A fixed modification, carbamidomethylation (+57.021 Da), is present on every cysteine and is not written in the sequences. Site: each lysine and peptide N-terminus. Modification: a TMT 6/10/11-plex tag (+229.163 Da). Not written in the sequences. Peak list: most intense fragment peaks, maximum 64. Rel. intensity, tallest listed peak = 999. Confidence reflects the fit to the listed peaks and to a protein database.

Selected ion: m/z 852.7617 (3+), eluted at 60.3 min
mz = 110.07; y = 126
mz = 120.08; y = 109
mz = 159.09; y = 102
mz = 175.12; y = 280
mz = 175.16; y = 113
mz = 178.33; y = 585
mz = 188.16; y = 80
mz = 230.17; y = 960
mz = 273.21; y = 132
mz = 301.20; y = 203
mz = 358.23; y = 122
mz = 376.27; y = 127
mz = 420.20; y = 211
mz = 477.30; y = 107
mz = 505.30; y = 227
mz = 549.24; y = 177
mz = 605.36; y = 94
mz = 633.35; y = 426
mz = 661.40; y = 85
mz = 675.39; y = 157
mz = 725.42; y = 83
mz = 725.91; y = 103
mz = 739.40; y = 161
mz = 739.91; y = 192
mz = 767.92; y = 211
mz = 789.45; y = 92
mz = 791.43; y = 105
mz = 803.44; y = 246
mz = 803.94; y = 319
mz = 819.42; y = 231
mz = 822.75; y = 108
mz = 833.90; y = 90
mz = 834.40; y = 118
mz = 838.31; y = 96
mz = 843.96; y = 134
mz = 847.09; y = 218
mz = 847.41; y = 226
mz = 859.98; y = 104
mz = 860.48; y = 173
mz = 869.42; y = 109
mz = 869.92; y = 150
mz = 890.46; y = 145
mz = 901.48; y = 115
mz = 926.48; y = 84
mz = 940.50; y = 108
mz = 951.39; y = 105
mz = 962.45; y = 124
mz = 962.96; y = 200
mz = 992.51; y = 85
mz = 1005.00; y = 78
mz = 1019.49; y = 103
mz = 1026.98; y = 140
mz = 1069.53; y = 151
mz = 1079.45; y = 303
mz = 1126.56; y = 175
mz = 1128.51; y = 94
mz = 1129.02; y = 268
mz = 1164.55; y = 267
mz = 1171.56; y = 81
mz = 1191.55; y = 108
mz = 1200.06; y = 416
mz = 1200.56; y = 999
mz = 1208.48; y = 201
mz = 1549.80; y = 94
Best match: AGFQWATKEGALCEENMR [near certain, 99%]
Chemical formula: C105[13C]8H176N28[15N]2O33S2; Calculated mass: 2555.2667 Da; Intensity explained: 57%; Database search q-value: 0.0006; Protein: Elongation factor 2 (EEF2, P13639); Protein positions: 681-698; Organism: Homo sapiens; Measured neutral mass: 2555.263 Da
Matched peaks: 230.17 -> whole tag; 633.35 -> b(4)+; 803.94 -> b(11)++ M+1; 1079.45 -> y(9)+; 175.12 -> y(1)+; 803.44 -> b(11)++; 819.42 -> b(5)+; 505.30 -> b(3)+; 847.09 -> precursor-NH3+++; 420.20 -> y(3)+; 767.92 -> b(10)++; 301.20 -> b(1)+; 1208.48 -> y(10)+; 962.96 -> y(14)++ M+1; 739.91 -> b(9)++ M+1; 549.24 -> y(4)+; 860.48 -> b(12)++ M+1; 739.40 -> b(9)++; 869.92 -> y(13)++ M+1; 890.46 -> b(6)+; 273.21 -> a(1)+; 962.45 -> y(14)++; 358.23 -> b(2)+; 834.40 -> y(12)++ M+1; 120.08 -> imm(F); 869.42 -> y(13)++; 1191.55 -> b(17)++; 477.30 -> a(3)+; 791.43 -> a(5)+; 951.39 -> y(7)+; 859.98 -> b(12)++; 159.09 -> imm(W); 838.31 -> y(6)+; 605.36 -> a(4)+; 1128.51 -> y(17)++; 833.90 -> y(12)++

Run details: Sample from Homo sapiens. Conditions of this sample: material: cultured cells. Proteins were proteolysed with trypsin. Acquired on Orbitrap Fusion Lumos with HCD.